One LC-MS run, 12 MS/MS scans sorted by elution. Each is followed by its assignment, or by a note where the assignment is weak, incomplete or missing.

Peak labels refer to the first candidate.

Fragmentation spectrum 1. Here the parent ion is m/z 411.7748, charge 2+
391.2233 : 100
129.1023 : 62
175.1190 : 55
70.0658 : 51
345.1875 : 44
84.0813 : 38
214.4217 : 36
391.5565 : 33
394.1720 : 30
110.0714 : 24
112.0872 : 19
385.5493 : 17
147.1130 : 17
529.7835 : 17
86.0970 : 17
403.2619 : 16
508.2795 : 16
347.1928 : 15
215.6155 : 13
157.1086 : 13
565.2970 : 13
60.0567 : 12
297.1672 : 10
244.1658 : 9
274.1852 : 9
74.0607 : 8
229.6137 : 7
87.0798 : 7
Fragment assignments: no ion series assigned
Leading candidate: unidentified

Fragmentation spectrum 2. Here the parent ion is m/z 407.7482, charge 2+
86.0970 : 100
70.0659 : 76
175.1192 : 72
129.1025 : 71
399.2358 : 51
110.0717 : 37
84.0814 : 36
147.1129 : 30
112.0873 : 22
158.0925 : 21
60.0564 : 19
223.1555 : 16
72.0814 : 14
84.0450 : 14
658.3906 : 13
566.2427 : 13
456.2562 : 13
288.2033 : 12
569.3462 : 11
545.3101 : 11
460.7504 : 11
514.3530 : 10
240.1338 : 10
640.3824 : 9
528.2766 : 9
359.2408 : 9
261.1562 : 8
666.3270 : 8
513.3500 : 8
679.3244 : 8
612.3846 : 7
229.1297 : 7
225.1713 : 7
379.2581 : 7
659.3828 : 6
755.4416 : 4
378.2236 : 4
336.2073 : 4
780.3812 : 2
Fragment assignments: 175.1192 is y1 | 359.2408 is y3 | 545.3101 is y5 | 658.3906 is y6 | 456.2562 is b4 | 569.3462 is b5 | 640.3824 is b6 | 158.0925 is y1-NH3 | 229.1297 is y2-NH3 | 528.2766 is y5-NH3 | 612.3846 is a6 | 399.2358 is p-NH3^2 | 84.0450 is imm(E-H2O) | 86.0970 is imm(L/I) | 112.0873 is imm(R-NH3)
Leading candidate: RIGELAR
Certainty: high, 85%
Other possibilities: other (very low, 15%)
Theoretical neutral mass: 813.4821 Da; Error: -0.3 ppm; Bonds covered: 5 of 6; From protein: Cap-specific mRNA (nucleoside-2'-O-)-methyltransferase 1 (Cmtr1, Q9DBC3); Order not shown by the fragments: G3-E4

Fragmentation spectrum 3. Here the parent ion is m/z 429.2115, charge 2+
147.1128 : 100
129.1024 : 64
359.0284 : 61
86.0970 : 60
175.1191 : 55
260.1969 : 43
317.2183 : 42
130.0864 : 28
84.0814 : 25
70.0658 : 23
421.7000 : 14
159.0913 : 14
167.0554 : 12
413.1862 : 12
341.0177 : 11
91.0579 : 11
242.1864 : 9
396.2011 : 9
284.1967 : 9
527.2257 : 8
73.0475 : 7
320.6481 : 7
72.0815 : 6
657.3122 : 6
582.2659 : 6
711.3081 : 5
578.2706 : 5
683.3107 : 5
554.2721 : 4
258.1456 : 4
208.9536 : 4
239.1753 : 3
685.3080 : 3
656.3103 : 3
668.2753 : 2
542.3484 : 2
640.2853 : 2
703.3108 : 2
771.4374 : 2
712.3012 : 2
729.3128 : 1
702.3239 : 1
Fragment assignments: no ion series assigned
Leading candidate: no confident match

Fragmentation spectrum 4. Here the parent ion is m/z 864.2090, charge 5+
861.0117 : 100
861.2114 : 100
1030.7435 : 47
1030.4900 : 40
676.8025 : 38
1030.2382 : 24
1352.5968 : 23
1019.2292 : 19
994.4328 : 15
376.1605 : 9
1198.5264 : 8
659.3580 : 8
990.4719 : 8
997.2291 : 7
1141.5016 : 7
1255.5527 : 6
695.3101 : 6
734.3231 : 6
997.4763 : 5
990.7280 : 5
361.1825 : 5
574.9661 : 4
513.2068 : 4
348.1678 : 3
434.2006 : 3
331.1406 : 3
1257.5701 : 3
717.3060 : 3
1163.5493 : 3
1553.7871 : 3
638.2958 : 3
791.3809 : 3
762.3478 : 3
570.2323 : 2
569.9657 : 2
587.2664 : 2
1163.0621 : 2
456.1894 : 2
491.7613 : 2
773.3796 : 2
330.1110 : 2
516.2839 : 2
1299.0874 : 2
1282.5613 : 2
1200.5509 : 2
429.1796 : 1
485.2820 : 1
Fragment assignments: no ion series assigned
Leading candidate: unassigned

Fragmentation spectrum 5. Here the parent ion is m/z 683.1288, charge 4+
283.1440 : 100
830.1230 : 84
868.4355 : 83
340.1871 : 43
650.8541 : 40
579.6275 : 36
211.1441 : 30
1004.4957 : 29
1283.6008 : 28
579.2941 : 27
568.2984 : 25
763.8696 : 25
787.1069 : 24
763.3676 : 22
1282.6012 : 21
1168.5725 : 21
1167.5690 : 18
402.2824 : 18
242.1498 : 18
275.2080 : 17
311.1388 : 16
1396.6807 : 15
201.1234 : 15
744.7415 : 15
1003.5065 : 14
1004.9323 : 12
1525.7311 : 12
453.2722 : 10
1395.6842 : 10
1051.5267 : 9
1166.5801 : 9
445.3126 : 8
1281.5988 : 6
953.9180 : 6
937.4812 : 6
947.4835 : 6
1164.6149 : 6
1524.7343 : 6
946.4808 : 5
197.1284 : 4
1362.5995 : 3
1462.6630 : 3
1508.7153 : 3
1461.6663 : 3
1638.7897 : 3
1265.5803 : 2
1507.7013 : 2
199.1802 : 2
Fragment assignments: no ion series assigned
Leading candidate: no peptide assigned

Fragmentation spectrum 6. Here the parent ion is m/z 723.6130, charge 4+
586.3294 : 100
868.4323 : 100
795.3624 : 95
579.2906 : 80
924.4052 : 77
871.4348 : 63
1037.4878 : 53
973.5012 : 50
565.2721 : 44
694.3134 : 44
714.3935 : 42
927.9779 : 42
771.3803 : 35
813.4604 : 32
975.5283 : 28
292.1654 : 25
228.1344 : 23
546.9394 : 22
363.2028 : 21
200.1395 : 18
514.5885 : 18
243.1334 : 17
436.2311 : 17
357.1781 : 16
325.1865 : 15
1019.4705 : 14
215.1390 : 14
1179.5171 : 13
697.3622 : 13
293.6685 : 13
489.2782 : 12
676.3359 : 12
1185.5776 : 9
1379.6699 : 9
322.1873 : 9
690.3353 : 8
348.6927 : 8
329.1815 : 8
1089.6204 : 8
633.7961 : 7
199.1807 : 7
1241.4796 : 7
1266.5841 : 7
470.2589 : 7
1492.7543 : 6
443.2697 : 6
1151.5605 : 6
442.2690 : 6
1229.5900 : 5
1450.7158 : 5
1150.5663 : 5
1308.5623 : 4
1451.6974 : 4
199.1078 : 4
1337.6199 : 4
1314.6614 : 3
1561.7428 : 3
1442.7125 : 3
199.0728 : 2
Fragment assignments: no ion series assigned
Leading candidate: unknown

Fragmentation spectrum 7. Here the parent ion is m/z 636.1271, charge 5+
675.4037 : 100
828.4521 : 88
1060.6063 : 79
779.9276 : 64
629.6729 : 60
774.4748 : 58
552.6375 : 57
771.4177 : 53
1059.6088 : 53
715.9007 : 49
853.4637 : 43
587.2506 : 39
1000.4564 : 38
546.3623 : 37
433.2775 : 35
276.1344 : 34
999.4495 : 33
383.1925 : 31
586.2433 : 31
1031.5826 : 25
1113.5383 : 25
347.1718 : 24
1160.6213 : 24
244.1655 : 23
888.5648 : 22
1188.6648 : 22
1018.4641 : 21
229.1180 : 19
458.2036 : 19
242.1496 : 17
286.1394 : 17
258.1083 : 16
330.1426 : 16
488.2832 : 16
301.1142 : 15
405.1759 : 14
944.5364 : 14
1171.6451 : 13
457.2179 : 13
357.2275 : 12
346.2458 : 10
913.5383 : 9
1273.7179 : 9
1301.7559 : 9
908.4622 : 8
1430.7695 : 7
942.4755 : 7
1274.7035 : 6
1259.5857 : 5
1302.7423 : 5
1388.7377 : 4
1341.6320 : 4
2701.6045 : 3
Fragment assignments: no ion series assigned
Leading candidate: none found
A peptide near this m/z would explain some peaks: QAFQELQGDLVELSKAK (3+, m/z 635.34): 346.2458 is y3 | 347.1718 is b3 | 433.2775 is y4 | 546.3623 is y5 | 675.4037 is y6 | 774.4748 is y7 | 1059.6088 is y10

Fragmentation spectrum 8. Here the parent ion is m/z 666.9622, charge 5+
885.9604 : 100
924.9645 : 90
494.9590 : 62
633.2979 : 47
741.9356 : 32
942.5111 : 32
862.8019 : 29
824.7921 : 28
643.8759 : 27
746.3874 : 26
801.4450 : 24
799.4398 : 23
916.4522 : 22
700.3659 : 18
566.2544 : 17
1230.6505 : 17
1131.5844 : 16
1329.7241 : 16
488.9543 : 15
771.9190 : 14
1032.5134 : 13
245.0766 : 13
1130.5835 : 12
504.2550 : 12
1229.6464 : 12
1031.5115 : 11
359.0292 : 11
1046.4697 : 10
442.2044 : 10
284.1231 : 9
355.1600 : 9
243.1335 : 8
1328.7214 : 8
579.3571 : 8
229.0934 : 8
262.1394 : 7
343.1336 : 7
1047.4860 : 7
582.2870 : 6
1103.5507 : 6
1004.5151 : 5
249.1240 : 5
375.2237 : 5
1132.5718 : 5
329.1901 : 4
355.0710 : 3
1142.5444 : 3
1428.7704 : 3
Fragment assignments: no ion series assigned
Leading candidate: unassigned

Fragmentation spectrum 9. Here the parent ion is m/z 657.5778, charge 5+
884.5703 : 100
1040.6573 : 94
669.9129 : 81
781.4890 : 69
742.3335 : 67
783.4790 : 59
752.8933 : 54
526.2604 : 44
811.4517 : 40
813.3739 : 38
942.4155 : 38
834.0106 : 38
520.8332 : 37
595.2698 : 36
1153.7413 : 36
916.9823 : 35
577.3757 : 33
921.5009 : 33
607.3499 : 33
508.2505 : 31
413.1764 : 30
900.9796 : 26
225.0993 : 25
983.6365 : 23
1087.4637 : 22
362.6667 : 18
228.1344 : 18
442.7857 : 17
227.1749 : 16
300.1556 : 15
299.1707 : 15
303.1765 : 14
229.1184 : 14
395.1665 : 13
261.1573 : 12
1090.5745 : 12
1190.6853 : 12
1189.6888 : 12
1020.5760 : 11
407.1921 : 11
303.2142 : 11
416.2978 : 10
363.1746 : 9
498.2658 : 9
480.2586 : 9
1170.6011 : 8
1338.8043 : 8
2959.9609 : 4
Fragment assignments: no ion series assigned
Leading candidate: unknown

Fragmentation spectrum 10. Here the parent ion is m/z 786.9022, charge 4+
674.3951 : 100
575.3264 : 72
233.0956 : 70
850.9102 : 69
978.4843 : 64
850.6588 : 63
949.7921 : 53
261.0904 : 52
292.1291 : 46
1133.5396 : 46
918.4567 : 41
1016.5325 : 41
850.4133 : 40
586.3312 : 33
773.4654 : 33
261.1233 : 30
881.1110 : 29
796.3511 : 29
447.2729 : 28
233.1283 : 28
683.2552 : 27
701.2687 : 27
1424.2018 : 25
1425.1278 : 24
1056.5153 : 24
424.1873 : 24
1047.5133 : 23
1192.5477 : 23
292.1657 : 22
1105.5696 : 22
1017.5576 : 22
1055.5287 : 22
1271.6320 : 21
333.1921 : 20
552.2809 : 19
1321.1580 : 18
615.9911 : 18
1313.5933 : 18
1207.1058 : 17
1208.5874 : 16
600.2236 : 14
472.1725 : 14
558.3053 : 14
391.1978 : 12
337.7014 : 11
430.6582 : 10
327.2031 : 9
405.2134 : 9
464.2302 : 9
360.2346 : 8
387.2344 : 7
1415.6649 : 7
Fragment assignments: 333.1921 is y2 | 464.2302 is y3 | 978.4843 is y8 | 1055.5287 is y17^2 | 1207.1058 is y20^2 | 1271.6320 is y21^2 | 1321.1580 is y22^2 | 881.1110 is y22^3 | 586.3312 is b5-NH3 | 918.4567 is b8-H2O | 1017.5576 is b9-H2O | 1133.5396 is b10-NH3 | 391.1978 is int(YQV) | 405.2134 is int(LYQ)
Leading candidate: VLYQVEGFVDKNNDLLYRDLSQAMWK
Certainty: high, 90%
Theoretical neutral mass: 3143.5750 Da; Error: +1.5 ppm; Bonds covered: 7 of 25; From protein: Unconventional myosin-Ib (Myo1b, P46735); Order not shown by the fragments: V1-Q4, G7-V9, D10-R18, D19-A23, W25-K26

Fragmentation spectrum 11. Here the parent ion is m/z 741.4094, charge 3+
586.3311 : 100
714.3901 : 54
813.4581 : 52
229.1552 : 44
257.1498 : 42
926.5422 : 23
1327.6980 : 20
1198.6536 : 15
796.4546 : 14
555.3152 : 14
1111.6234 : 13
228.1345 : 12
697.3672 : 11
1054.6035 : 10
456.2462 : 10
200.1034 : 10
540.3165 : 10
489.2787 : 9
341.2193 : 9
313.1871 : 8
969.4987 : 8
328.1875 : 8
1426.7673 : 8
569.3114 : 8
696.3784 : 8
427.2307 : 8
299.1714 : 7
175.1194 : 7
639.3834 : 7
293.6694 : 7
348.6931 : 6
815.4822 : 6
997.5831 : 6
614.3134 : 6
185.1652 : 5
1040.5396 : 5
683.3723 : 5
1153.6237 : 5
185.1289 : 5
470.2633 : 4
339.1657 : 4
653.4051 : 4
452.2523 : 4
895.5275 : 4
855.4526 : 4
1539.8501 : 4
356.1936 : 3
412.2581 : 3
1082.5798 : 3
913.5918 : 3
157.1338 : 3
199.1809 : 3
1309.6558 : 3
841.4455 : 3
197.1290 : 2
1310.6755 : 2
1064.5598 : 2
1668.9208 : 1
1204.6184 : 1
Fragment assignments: no ion series assigned
Leading candidate: unassigned

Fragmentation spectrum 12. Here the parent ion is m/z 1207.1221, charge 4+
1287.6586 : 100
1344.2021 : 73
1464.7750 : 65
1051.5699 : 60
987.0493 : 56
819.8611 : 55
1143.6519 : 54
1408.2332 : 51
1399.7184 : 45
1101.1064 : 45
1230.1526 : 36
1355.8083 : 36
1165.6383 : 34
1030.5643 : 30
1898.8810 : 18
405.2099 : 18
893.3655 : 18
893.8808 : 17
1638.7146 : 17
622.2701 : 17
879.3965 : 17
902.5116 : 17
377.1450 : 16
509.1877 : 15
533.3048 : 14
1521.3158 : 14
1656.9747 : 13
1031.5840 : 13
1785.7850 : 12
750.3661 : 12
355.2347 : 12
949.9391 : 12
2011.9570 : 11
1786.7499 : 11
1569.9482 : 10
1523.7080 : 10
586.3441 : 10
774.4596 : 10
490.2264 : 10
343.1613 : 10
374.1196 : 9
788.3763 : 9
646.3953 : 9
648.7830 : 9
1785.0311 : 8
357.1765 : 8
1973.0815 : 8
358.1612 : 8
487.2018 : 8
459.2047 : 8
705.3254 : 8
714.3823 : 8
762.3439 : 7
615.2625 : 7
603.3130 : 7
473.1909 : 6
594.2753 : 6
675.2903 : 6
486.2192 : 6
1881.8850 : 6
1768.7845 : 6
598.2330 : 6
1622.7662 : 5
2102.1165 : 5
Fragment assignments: no ion series assigned
Leading candidate: not identified

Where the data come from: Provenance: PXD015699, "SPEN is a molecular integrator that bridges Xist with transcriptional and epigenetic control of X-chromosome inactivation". Species of origin: Mus musculus. Nuclear extracts from 50 million cells, sonication and Benzonase digestion, overnight GFP-trap magnetic agarose immunoprecipitation, five washes. Enzyme: trypsin. The fragmentation method was HCD, and the measurements were made on Q Exactive HF-X.